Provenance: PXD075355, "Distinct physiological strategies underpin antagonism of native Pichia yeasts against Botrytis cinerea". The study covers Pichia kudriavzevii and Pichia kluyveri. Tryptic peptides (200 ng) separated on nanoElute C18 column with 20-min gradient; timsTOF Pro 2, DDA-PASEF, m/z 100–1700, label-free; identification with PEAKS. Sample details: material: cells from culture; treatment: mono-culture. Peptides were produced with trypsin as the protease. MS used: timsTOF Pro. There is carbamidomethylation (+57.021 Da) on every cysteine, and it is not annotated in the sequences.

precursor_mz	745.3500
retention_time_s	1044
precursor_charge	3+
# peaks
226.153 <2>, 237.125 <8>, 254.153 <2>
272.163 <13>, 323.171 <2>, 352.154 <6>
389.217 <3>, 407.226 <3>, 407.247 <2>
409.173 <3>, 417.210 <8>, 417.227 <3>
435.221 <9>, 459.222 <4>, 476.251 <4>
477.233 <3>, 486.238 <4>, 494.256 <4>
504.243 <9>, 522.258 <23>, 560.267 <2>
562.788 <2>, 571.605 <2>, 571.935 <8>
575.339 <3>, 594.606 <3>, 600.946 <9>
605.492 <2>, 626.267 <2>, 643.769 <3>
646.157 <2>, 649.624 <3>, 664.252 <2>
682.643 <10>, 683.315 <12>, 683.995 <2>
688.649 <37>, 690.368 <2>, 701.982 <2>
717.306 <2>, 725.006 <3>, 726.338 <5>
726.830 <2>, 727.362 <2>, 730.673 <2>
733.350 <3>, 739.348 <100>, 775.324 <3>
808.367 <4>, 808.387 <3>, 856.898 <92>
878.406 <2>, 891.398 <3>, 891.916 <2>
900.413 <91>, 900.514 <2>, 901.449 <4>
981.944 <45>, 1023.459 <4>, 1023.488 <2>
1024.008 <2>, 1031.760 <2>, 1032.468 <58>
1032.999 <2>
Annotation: y5 = 575.339 | y6 +D = 690.368 | y13++ = 726.830 | y14++ +Y = 808.367 | y15++ +P = 856.898 | y16++ +S = 900.413 | y17++ +Y = 981.944 | y18++ +T = 1032.468 | y18+++ = 688.649 | y19+++ +L = 726.338 | b3 +GLT = 272.163 | b4 +Y = 435.221 | b5 +S = 522.258 | y10-NH3++ = 560.267 | y16-H2O++ = 891.398 | y18-H2O++ = 1023.459 | b3-H2O = 254.153 | b4-H2O = 417.210 | b5-H2O = 504.243 | b8-H2O = 878.406 | precursor-H2O+++ = 739.348
Putative peptide: GLTYSPYNSDGTCKDLESVK (highly likely)
PTMs: only the fixed ones
Elemental formula: C95H148N24O36S
Monoisotopic mass: 2233.0209 Da
Mass error: +3.3 ppm
Intensity explained: 77%
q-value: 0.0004
Neutral mass: 2233.028 Da
Stretches of unproven order: N8-K14, L16-K20